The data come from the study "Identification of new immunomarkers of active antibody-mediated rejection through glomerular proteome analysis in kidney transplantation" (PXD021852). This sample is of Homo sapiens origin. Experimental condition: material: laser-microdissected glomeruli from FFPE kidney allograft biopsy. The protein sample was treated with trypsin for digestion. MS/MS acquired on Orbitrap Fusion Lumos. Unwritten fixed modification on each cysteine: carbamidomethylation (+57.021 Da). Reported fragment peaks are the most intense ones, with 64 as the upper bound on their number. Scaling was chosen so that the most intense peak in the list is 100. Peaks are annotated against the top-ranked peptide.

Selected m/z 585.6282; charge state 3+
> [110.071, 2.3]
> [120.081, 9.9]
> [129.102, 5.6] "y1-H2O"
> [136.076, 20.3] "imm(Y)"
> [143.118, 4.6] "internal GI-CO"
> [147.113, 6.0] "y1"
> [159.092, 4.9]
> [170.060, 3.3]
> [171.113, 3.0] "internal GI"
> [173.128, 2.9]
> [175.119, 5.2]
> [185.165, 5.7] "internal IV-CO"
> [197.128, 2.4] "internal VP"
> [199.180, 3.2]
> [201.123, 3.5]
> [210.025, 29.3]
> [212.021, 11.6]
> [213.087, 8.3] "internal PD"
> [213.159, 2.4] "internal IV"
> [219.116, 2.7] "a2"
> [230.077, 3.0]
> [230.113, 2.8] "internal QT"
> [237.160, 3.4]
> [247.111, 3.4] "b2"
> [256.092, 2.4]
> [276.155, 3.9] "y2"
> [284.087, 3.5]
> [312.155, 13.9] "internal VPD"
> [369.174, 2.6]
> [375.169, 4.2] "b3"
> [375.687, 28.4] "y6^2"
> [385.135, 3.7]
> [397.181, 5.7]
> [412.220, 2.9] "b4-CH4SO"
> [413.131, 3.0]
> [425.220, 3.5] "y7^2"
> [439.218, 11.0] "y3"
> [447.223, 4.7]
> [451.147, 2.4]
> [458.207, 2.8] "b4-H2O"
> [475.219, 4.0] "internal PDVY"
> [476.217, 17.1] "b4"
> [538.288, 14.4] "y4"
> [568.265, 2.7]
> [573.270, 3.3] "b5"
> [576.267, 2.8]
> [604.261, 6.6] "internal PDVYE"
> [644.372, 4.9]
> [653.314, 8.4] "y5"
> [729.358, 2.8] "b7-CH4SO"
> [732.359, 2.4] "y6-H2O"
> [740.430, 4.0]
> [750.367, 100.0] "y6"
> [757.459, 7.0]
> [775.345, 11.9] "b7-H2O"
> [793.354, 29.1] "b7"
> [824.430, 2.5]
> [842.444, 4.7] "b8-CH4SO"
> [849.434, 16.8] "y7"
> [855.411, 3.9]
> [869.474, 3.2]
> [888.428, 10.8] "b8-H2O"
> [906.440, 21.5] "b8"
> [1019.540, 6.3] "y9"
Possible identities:
* M(ox)VQTPYGIVPDVYEK - 0.99
PTMs: oxidation on M1 | Elemental formula: C80H123N17O25S | Calculated monoisotopic mass: 1753.8597 Da | Cleavages seen: 13 of 14 | Source protein: Dual specificity protein phosphatase 14 (DUSP14, O95147) | Protein positions: 173-187 | Taxon: Homo sapiens | Neutral mass: 1753.863 Da | Order taken from the database: M1-V2